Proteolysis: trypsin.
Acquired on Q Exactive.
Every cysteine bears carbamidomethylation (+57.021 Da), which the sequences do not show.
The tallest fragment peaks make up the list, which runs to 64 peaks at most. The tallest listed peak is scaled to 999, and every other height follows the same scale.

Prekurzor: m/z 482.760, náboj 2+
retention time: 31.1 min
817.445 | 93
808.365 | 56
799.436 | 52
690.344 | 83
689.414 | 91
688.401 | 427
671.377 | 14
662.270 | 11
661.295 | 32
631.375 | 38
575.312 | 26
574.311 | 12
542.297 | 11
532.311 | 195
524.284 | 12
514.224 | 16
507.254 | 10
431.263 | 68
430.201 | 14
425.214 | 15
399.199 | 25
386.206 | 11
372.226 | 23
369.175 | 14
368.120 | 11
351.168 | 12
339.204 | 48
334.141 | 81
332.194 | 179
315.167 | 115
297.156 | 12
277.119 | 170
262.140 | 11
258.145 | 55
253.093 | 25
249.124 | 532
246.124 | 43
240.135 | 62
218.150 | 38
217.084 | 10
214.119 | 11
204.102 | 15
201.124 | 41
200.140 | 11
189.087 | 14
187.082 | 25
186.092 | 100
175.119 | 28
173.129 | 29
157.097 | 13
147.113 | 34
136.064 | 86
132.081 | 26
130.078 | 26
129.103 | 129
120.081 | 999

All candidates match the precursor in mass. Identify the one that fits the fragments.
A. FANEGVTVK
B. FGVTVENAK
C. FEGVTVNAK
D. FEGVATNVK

Pick C, FEGVTVNAK. Count of matched b and y ions: 2 for A, 4 for B, 10 for C and 7 for D.

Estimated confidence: firm, 99%
Fragment annotation:
  120.081 imm(F)
  129.103 y1-H2O
  147.113 y1
  157.097 internal-GV
  200.140 y2-H2O
  201.124 y2-NH3
  214.119 internal-VN
  218.150 y2
  249.124 a2
  258.145 y5-NH3^2
  277.119 b2
  315.167 y3-NH3
  332.194 y3
  334.141 b3
  386.206 internal-TVNA
  431.263 y4
  532.311 y5
  631.375 y6
  671.377 y7-NH3
  688.401 y7
  799.436 y8-H2O
  817.445 y8